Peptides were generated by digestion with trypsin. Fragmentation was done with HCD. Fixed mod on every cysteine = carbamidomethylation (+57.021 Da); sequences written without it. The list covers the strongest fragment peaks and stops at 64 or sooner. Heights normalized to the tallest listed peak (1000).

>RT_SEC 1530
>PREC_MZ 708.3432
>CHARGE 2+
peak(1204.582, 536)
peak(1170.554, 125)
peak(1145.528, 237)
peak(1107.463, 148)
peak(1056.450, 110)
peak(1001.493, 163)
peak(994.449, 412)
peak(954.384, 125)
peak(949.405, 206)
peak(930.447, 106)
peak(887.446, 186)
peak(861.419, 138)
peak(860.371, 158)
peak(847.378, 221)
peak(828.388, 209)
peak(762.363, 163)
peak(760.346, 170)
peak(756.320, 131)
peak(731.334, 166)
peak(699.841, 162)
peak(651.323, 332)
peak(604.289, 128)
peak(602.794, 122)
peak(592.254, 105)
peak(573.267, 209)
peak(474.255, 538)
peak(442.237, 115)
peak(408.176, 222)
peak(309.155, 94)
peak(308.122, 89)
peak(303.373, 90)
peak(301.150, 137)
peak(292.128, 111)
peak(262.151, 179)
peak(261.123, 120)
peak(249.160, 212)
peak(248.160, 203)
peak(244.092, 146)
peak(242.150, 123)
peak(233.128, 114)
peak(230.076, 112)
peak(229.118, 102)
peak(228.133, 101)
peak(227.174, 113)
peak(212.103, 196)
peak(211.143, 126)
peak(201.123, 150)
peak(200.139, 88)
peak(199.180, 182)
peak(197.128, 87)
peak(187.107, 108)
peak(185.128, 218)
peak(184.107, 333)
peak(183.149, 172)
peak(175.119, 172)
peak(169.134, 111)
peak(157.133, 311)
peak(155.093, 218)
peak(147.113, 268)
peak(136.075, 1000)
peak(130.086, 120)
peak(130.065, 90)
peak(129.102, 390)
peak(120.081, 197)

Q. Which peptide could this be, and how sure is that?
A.
- NPPIFSGNDPETK | 0.99

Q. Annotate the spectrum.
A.
- immonium F, 120.08
- y1-H2O, 129.10
- y1-NH3, 130.09
- y1, 147.11
- a2, 184.11
- b2, 212.10
- y2, 248.16
- b3-NH3, 292.13
- b3, 309.16
- y4, 474.26
- y11²⁺, 602.79
- y12²⁺, 651.32
- y7, 760.35
- y8, 847.38
- y9, 994.45
- y11, 1204.58